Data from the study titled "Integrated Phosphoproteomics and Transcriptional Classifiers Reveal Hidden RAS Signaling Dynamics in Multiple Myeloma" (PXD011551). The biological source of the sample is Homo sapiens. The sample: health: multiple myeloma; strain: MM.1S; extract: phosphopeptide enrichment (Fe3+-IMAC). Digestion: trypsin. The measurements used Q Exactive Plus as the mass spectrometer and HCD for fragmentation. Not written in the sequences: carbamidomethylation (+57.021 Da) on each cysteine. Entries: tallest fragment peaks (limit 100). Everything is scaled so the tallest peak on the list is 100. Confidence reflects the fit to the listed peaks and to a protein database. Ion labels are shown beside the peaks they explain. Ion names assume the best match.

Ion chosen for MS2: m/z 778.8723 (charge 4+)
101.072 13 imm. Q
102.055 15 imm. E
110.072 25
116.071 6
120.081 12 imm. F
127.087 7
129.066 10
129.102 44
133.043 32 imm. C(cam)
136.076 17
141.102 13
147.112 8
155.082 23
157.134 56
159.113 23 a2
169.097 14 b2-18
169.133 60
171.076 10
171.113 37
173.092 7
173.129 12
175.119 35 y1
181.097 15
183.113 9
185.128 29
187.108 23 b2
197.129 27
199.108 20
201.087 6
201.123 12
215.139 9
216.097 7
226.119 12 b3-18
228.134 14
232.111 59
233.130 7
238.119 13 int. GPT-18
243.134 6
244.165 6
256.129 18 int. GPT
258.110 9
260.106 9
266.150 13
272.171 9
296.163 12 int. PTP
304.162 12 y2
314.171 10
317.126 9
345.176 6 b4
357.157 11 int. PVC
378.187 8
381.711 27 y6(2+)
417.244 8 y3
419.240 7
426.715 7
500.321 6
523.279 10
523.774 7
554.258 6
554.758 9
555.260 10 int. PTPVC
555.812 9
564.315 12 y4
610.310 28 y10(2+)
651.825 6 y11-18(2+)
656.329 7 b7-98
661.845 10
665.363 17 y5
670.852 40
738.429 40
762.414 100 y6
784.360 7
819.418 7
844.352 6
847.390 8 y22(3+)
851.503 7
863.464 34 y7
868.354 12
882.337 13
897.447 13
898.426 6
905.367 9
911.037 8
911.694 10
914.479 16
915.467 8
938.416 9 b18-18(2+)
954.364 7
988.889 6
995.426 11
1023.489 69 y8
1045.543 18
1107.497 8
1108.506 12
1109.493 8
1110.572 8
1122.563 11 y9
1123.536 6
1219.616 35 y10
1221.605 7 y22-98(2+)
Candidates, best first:
  VSGTLDT(+79.97)PEKTVDSQGPTPVCTPTFLER (about even)
  VSGTLDTPEKTVDSQGPT(+79.97)PVCTPTFLER (less likely)
  VSGTLDTPEKTVDS(+79.97)QGPTPVCTPTFLER (less likely)
  VSGTLDTPEKT(+79.97)VDSQGPTPVCTPTFLER (less likely)
Localization is not certain.
Protein match: MKI67 FHA domain-interacting nucleolar phosphoprotein (NIFK, Q9BYG3)